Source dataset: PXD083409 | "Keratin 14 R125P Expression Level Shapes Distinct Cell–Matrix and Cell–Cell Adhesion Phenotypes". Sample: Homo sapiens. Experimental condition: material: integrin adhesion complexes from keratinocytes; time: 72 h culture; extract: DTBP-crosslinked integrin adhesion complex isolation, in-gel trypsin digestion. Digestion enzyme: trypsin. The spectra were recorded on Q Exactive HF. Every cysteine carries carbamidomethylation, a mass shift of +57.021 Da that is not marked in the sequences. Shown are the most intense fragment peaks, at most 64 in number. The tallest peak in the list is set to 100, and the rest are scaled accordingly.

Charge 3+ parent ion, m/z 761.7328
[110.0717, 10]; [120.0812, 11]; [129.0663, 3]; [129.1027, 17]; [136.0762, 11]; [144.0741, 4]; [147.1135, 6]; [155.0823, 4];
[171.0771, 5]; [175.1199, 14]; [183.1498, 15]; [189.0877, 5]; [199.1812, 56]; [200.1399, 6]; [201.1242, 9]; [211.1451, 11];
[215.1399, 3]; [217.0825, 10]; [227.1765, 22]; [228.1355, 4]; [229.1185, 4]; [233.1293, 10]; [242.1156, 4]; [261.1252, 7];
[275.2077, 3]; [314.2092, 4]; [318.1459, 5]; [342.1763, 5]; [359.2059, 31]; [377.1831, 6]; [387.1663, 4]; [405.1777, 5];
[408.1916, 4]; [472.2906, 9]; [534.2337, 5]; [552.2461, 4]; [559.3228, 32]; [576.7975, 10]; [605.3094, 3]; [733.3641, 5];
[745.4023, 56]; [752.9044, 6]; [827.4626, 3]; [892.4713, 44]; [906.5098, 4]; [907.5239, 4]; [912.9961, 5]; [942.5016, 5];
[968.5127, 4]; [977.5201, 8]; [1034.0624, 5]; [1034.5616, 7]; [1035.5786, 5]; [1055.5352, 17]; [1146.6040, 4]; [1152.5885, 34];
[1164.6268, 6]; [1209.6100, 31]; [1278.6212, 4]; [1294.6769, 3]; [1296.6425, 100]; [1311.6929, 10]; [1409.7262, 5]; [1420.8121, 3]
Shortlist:
- TDLEM[+31.9898]QIEGLKEELAYLKK (prob. 40%)
Peak identities: 129.1027 is y1-H2O+; 136.0762 is immonium Y; 147.1135 is y1+; 189.0877 is a2+; 217.0825 is b2+; 275.2077 is y2+; 912.9961 is y15++; 968.5127 is y16-H2O++; 977.5201 is y16++; 1034.0624 is y17++; 1034.5616 is y17++ isotope; 1420.8121 is y12+